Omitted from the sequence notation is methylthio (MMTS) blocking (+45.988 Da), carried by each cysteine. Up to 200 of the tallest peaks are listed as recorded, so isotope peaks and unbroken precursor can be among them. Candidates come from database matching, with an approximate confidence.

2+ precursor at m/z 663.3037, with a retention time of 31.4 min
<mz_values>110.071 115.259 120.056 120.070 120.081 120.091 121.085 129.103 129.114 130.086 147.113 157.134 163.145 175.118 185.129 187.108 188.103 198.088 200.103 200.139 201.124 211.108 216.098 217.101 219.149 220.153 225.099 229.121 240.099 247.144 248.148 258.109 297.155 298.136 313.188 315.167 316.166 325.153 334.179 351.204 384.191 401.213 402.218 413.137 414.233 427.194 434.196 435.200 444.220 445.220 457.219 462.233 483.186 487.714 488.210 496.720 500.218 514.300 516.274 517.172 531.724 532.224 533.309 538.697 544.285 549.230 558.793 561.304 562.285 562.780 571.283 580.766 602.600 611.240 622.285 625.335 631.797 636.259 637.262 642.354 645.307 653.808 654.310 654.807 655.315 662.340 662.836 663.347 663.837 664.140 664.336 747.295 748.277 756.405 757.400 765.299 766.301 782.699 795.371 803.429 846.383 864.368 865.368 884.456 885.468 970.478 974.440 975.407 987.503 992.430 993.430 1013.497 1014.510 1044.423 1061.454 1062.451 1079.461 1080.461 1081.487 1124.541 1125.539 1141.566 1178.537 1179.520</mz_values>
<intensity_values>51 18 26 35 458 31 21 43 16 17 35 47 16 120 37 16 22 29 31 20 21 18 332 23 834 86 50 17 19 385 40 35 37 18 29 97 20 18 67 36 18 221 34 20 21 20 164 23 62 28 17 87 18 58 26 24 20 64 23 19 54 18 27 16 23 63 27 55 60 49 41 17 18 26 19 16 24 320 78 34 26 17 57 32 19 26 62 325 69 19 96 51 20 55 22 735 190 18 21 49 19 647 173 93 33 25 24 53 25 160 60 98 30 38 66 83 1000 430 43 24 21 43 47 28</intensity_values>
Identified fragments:
y10 1079.461
a2 219.149
y7 765.299
y8 864.368
immonium F 120.081
y10 13C 1080.461
b2 247.144
internal SQ 216.098
y6 636.259
y7 13C 766.301
y8 13C 865.368
y4 434.196
y9 992.430
y1 175.118
internal VSQ 315.167
b4 462.233
a2 13C 220.153
y10-NH3 1062.451
y6 13C 637.262
b3 334.179
y10-H2O 1061.454
y5 549.230
b4-H2O 444.220
y9 13C 993.430
y9-H2O 2+ 487.714
precursor-H2O 2+ 654.310
b5 561.304
y10-NH3 2+ 531.724
y9-NH3 975.407
y7-H2O 747.295
y11 1178.537
b2 13C 248.148
internal VSQ-H2O 297.155
precursor-H2O 2+ 13C 654.807
internal SQ-H2O 198.088
b4-H2O 13C 445.220
a5 533.309
y9-NH3 2+ 488.210
y9 2+ 496.720
internal SQ 13C 217.101
b5-NH3 544.285
y4 13C 435.200
internal SQ-CO 188.103
immonium F 13C 121.085
internal VSQV 414.233
y7-NH3 748.277
b3-H2O 316.166
y10-NH3 2+ 13C 532.224
y11-H2O 2+ 580.766
internal VS 187.108
immonium R 129.114
Peptide: FVSQVESDSGDR (99%)
Formula: C54H84N16O23; Mass error: +2.5 ppm; Explained intensity: 73%; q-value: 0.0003; Protein match: Hexokinase-4 (Gck, P17712); Residues: 334-345; Taxon: Rattus norvegicus; Observed mass: 1324.593 Da; Residues whose order the peaks leave open: S9-D11

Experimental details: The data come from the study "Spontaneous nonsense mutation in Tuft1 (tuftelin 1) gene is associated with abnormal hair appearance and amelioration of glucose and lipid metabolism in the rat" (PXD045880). Organism: Rattus norvegicus. Liver powder solubilised in 1% SDS, reduced with TCEP, alkylated with MMTS, SP4 cleanup, Lys-C/trypsin digestion, C18 desalting; 50 cm C18 nanoLC, 120 min gradient, Orbitrap Exploris 480 DDA with FAIMS (-40/-60 V). Protein digestion was performed with trypsin. Acquisition: HCD on Orbitrap Exploris 480.